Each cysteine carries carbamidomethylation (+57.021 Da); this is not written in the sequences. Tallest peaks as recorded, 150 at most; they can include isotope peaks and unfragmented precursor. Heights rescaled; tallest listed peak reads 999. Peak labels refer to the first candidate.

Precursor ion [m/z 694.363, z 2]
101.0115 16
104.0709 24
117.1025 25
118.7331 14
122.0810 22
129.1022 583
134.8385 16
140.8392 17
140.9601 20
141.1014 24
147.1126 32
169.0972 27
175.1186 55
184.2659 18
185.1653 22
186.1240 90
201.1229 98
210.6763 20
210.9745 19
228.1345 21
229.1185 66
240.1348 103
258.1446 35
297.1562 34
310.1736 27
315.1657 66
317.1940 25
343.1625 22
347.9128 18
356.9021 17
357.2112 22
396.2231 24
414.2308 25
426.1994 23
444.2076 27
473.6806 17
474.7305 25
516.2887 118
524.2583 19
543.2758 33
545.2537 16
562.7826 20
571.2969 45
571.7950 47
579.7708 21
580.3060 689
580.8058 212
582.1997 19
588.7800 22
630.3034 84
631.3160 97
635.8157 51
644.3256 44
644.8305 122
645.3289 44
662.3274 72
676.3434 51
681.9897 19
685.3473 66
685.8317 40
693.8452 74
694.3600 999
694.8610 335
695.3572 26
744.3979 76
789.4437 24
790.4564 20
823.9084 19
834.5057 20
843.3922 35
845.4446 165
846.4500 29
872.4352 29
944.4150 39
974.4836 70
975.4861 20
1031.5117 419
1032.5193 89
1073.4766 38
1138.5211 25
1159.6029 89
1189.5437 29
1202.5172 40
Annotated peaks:
175.12 y1 +R
317.19 y3 +AA
516.29 y5 +QA
631.32 y6 +D
744.40 y7 +I
845.44 y8 +T
974.48 y9 +E
1031.51 y10 +G
1159.60 y11 +K
580.31 y11^2+
644.83 y12^2+ +E
229.12 b2 +VE
357.21 b3 +K
414.23 b4 +G
543.28 b5 +E
644.33 b6 +T
872.44 b8 +ID
571.80 b11^2+ +QAA
571.30 y11-H2O^2+
635.82 y12-H2O^2+
396.22 b4-H2O
562.78 b11-H2O^2+
201.12 a2
685.35 parent-H2O^2+
694.36 parent^2+
186.12 internal KG
240.13 internal EK-H2O
258.14 internal EK
297.16 internal EKG-H2O
315.17 internal EKG
444.21 internal EKGE
580.81 y11^2+ isotope
645.33 y12^2+ isotope
694.86 parent^2+ isotope
695.36 parent^2+ 2nd isotope
846.45 y8 isotope
975.49 y9 isotope
1032.52 y10 isotope
Putative peptide: VEKGETIDQAAAR [confident]
Calculated mass: 1386.7103 Da; Share of listed intensity explained: 72%; Cleavages seen: 11 of 12; Protein: Oxidized purine nucleoside triphosphate hydrolase (AXG93_4022s1250, A0A176W0Z9); Position in protein: 66-78; Organism: Marchantia polymorpha; Observed mass: 1386.711 Da; Order taken from the database: Q9-A10

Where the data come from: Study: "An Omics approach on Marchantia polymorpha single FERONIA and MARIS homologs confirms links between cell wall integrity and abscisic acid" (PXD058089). Material from Marchantia polymorpha was analysed. Proteolysis: trypsin. Tandem mass spectra were obtained on Q Exactive Plus by means of HCD fragmentation.